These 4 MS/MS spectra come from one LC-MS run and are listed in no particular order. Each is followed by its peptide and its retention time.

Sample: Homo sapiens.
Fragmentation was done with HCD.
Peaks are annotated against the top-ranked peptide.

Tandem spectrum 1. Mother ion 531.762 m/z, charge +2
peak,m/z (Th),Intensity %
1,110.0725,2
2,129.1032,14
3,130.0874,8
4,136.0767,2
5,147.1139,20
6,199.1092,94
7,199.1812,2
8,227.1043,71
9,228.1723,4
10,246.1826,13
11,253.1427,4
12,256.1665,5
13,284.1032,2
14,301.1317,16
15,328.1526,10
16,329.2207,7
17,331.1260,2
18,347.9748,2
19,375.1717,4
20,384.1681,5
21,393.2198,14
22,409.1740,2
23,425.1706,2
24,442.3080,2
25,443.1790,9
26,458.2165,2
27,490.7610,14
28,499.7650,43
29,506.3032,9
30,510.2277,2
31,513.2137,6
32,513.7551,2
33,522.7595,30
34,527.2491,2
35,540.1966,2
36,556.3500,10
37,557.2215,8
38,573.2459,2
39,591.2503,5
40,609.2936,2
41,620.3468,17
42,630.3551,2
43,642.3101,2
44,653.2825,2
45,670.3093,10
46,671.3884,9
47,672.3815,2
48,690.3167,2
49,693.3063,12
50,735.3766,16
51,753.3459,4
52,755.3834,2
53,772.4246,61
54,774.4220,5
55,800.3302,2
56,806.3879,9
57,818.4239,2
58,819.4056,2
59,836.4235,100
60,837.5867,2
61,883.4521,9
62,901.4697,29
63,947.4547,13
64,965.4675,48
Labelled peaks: 147.1139 y1; 246.1826 y2; 393.2198 y3; 506.3032 y4; 620.3468 y5; 735.3766 y6; 836.4235 y7; 965.4675 y8; 227.1043 b2; 328.1526 b3; 443.1790 b4; 557.2215 b5; 670.3093 b6; 129.1032 y1-18; 130.0874 y1-17; 228.1723 y2-18; 329.2207 y3-64; 442.3080 y4-64; 556.3500 y5-64; 772.4246 y7-64; 901.4697 y8-64; 947.4547 y8-18; 425.1706 b4-18; 540.1966 b5-17; 653.2825 b6-17; 753.3459 b7-64; 199.1092 a2; 642.3101 a6; 499.7650 precursor-64^2+; 522.7595 precursor-18^2+; 331.1260 int TDN; 375.1717 int NLM(ox)
Top hit: PETDNLM(ox)VK, probability 99%
Elution time: 31.5 minutes

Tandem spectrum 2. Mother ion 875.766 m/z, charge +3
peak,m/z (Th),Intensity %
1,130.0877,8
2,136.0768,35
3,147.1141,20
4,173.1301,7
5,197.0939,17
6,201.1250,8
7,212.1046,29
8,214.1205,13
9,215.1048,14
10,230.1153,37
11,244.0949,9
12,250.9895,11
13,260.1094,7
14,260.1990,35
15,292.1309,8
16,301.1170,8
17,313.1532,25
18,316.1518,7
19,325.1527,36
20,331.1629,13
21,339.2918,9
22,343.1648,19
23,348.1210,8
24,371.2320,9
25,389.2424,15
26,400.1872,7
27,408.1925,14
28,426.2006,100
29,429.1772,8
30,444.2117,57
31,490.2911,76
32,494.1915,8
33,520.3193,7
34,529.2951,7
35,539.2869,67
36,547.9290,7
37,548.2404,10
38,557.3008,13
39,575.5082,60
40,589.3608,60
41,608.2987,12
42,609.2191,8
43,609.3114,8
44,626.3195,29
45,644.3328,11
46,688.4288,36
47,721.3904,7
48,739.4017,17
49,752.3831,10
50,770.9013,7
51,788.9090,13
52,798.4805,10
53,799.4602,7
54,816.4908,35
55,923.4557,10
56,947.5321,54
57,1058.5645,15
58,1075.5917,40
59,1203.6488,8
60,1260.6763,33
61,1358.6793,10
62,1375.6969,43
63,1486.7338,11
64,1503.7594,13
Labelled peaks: 147.1141 y1; 260.1990 y2; 389.2424 y3; 490.2911 y4; 589.3608 y5; 688.4288 y6; 816.4908 y7; 947.5321 y8; 1075.5917 y9; 1203.6488 y10; 1260.6763 y11; 1375.6969 y12; 1503.7594 y13; 752.3831 y13^2+; 215.1048 b2; 343.1648 b3; 444.2117 b4; 557.3008 b5; 644.3328 b6; 130.0877 y1-17; 371.2320 y3-18; 798.4805 y7-18; 799.4602 y7-17; 1058.5645 y9-17; 529.2951 y9-18^2+; 1358.6793 y12-17; 1486.7338 y13-17; 197.0939 b2-18; 325.1527 b3-18; 426.2006 b4-18; 539.2869 b5-18; 626.3195 b6-18; 739.4017 b7-18; 173.1301 int LS-28; 201.1250 int LS; 212.1046 int TQ-18; 230.1153 int TQ; 244.0949 int QD; 260.1094 int QM; 292.1309 int YQ; 301.1170 int QDG; 313.1532 int TQT-18; 316.1518 int SID; 331.1629 int TQT; 429.1772 int QDGQ; 494.1915 int DSYQ; 136.0768 Imm-Y
Top hit: (ac)-ATQTLSIDSYQDGQQMQVVTELK, probability 99%
Elution time: 69.0 minutes

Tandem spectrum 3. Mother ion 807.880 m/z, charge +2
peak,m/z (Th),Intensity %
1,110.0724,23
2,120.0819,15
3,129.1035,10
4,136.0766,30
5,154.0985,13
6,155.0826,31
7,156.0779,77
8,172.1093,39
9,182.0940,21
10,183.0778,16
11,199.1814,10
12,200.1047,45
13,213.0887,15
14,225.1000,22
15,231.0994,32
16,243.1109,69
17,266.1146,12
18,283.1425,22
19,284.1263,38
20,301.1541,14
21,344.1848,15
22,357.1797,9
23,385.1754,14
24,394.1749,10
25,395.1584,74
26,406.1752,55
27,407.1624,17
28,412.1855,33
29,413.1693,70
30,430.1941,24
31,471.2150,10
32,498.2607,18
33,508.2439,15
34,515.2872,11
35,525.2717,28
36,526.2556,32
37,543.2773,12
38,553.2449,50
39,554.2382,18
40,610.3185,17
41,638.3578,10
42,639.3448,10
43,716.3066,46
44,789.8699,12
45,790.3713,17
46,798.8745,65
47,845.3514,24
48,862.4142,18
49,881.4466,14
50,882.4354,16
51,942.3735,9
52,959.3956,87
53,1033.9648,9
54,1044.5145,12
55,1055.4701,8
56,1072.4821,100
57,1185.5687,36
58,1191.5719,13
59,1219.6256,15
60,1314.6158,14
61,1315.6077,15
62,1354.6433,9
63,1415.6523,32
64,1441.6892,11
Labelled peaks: 156.0779 y1; 243.1109 y2; 406.1752 y3; 553.2449 y4; 716.3066 y5; 845.3514 y6; 959.3956 y7; 1072.4821 y8; 1185.5687 y9; 1314.6158 y10; 1415.6523 y11; 200.1047 b2; 301.1541 b3; 430.1941 b4; 543.2773 b5; 225.1000 y2-18; 942.3735 y7-17; 182.0940 b2-18; 183.0778 b2-17; 283.1425 b3-18; 284.1263 b3-17; 412.1855 b4-18; 413.1693 b4-17; 525.2717 b5-18; 526.2556 b5-17; 638.3578 b6-18; 639.3448 b6-17; 881.4466 b8-18; 882.4354 b8-17; 1044.5145 b9-18; 1191.5719 b10-18; 1354.6433 b11-18; 1441.6892 b12-18; 172.1093 a2; 515.2872 a5; 798.8745 precursor-18^2+; 213.0887 int TE-18; 231.0994 int TE; 344.1848 int TEI; 357.1797 int LNE; 407.1624 int NEY; 110.0724 Imm-H; 120.0819 Imm-F; 136.0766 Imm-Y
Top hit: QATEILNEYFYSH, probability 99%
Elution time: 49.5 minutes

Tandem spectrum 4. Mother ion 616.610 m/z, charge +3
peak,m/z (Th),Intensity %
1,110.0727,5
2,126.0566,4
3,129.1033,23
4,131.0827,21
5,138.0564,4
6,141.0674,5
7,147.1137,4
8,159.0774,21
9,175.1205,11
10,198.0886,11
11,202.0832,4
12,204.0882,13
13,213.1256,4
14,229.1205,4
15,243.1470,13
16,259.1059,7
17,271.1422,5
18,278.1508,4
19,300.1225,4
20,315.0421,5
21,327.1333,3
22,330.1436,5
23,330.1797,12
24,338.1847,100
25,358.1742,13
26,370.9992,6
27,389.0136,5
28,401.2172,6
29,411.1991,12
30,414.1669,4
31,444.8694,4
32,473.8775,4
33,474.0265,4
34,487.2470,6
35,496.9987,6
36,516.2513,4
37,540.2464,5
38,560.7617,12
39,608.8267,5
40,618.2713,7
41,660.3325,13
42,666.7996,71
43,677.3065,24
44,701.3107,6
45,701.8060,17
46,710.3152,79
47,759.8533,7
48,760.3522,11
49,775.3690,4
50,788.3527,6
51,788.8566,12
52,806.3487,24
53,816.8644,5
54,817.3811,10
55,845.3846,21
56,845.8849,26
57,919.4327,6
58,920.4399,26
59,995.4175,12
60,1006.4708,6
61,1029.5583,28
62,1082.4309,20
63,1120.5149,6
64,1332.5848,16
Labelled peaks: 175.1205 y1; 338.1847 y2; 540.2464 y4; 677.3065 y5; 806.3487 y6; 919.4327 y7; 1006.4708 y8; 1120.5149 y9; 560.7617 y9^2+; 618.2713 y10^2+; 1332.5848 y11; 666.7996 y11^2+; 710.3152 y12^2+; 759.8533 y13^2+; 788.3527 y14^2+; 816.8644 y15^2+; 845.3846 y16^2+; 159.0774 b2; 330.1436 b5; 516.2513 b7; 701.3107 y12-18^2+; 701.8060 y12-17^2+; 141.0674 b2-18; 198.0886 b3-18; 411.1991 b6-18; 131.0827 a2; 202.0832 int NS; 259.1059 int SGGG; 271.1422 int GGGV; 300.1225 int SPD; 327.1333 int PDN; 414.1669 int SPDN; 110.0727 Imm-H; 760.3522 y13^2+ M+1; 845.8849 y16^2+ M+1
Top hit: ASGGGVSPDNSIEHSDYR, probability 99%
Elution time: 32.2 minutes